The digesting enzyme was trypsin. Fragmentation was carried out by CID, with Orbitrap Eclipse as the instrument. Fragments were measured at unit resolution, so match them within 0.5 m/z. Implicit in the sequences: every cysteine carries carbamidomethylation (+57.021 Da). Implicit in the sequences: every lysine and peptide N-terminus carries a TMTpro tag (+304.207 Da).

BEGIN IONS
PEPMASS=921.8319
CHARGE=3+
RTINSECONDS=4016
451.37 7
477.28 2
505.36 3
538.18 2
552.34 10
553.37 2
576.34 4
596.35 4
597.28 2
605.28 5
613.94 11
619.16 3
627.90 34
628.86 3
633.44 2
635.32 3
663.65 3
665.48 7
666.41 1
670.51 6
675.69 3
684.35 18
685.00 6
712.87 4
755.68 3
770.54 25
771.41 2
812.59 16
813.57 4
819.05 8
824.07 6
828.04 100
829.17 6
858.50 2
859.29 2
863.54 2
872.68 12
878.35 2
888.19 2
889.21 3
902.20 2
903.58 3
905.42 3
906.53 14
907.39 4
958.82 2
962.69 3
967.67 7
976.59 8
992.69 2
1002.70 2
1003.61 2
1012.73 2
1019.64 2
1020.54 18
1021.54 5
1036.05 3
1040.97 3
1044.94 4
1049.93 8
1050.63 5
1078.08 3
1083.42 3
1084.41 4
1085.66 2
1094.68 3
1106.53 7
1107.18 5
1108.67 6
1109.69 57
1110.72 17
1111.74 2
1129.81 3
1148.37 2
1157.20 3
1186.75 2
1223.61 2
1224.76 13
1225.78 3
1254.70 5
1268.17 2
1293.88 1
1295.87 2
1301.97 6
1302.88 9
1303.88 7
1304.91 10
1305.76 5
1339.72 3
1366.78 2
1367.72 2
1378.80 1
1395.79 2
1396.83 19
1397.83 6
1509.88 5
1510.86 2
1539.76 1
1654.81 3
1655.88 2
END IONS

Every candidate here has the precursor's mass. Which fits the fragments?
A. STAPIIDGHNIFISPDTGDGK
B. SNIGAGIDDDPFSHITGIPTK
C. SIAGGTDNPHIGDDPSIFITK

C, i.e. SIAGGTDNPHIGDDPSIFITK.

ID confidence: high
Matched peaks: y1 = 451.37, b2 = 505.36, y2 = 552.34, y2 M+1 = 553.37, b3 = 576.34, b10^2 = 627.90, b4 = 633.44, y3 = 665.48, y3 M+1 = 666.41, y9^2 = 670.51, b11^2 = 684.35, b12^2 = 712.87, y11^2 = 755.68, b13^2 = 770.54, y4 = 812.59, y4 M+1 = 813.57, y12^2 = 824.07, b14^2 = 828.04, y13^2 = 872.68, b7 = 906.53, b7 M+1 = 907.39, b17^2 = 976.59, b8 = 1020.54, b8 M+1 = 1021.54, b18^2 = 1049.93, y18^2 = 1094.68, y7 = 1109.69, y7 M+1 = 1110.72, b20^2 = 1157.20, y8 = 1224.76, y8 M+1 = 1225.78, b10 = 1254.70, y9 = 1339.72, y10 = 1396.83, y10 M+1 = 1397.83, y11 = 1509.88, y11 M+1 = 1510.86, b14 = 1654.81, b14 M+1 = 1655.88